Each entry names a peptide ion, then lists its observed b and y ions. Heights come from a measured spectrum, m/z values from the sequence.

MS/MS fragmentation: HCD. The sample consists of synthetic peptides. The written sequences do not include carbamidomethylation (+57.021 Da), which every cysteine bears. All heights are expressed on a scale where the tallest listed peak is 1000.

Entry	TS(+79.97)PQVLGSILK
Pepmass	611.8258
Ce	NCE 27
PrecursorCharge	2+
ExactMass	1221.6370
(147.113;150) [y1]
(260.197;130) [y2]
(269.053;290) [b2]
(373.281;30) [y3]
(460.313;50) [y4]
(477.803;1000) [y9 2+]
(494.165;70) [b4]
(517.334;500) [y5]
(561.302;10) [y10 2+]
(593.233;50) [b5]
(630.419;600) [y6]
(729.487;440) [y7]
(857.545;390) [y8]
(954.598;420) [y9]

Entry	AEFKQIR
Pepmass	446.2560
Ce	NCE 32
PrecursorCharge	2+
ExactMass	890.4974
(175.119;190) [y1]
(201.087;340) [b2]
(272.682;100) [y4 2+]
(288.203;160) [y2]
(346.216;510) [y5 2+]
(348.155;20) [b3]
(410.737;80) [y6 2+]
(416.262;680) [y3]
(544.357;670) [y4]
(604.309;20) [b5]
(691.425;1000) [y5]
(820.468;100) [y6]

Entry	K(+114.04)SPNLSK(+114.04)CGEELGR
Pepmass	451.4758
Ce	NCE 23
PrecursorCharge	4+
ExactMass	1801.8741
(173.116;40) [y3 2+]
(175.119;30) [y1]
(232.140;330) [y2]
(237.637;10) [y4 2+]
(271.140;100) [b4 2+]
(327.682;40) [b5 2+]
(330.177;290) [b2]
(330.669;10) [y6 2+]
(345.224;380) [y3]
(371.198;30) [b6 2+]
(383.849;20) [y9 3+]
(410.685;120) [y7 2+]
(421.543;40) [y10 3+]
(427.230;60) [b3]
(474.267;470) [y4]
(486.893;20) [b11 3+]
(491.909;380) [y12 3+]
(520.919;20) [y13 3+]
(531.753;570) [y8 2+]
(541.273;590) [b4]
(572.282;20) [b8 2+]
(575.269;1000) [y9 2+]
(600.793;30) [b9 2+]
(603.310;80) [y5]
(631.812;360) [y10 2+]
(654.357;150) [b5]
(660.331;170) [y6]
(665.314;70) [b10 2+]
(688.833;100) [y11 2+]
(729.836;80) [b11 2+]
(737.359;30) [y12 2+]
(741.389;20) [b6]
(820.362;150) [y7]

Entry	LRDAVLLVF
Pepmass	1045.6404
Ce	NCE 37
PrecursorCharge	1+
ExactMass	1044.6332
(166.086;73) [y1]
(265.155;146) [y2]
(270.192;415) [b2]
(385.219;1000) [b3]
(456.257;439) [b4]
(555.325;537) [b5]
(668.409;756) [b6]
(781.493;1000) [b7]
(880.561;439) [b8]
(932.556;98) [y8]

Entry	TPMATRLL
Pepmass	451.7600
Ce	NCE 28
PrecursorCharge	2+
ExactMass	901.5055
(132.102;80) [y1]
(199.108;140) [b2]
(245.186;20) [y2]
(329.671;20) [b6 2+]
(330.148;40) [b3]
(352.710;30) [y6 2+]
(386.213;60) [b7 2+]
(401.236;1000) [y7 2+]
(502.335;170) [y4]
(573.372;630) [y5]
(704.412;720) [y6]
(771.418;20) [b7]
(801.465;140) [y7]

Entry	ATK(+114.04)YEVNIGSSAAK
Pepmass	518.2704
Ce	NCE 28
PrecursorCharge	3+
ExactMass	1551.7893
(145.097;60) [y3 2+]
(147.113;30) [y1]
(173.092;60) [b2]
(218.150;50) [y2]
(289.187;30) [y3]
(317.182;30) [y7 2+]
(354.172;40) [b5 2+]
(376.219;50) [y4]
(403.706;10) [b6 2+]
(415.230;40) [b3]
(460.727;30) [b7 2+]
(463.251;120) [y5]
(520.273;1000) [y6]
(569.791;10) [y11 2+]
(578.293;40) [b4]
(633.357;250) [y7]
(690.859;100) [y12 2+]
(707.336;200) [b5]
(741.383;20) [y13 2+]
(747.400;270) [y8]
(806.404;130) [b6]
(846.468;40) [y9]
(920.447;190) [b7]
(975.511;30) [y10]
(1138.574;10) [y11]

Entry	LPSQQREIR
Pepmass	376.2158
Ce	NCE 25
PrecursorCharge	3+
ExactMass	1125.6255
(175.119;10) [y1]
(288.203;50) [y2]
(415.236;20) [y6 2+]
(458.752;320) [y7 2+]
(507.278;1000) [y8 2+]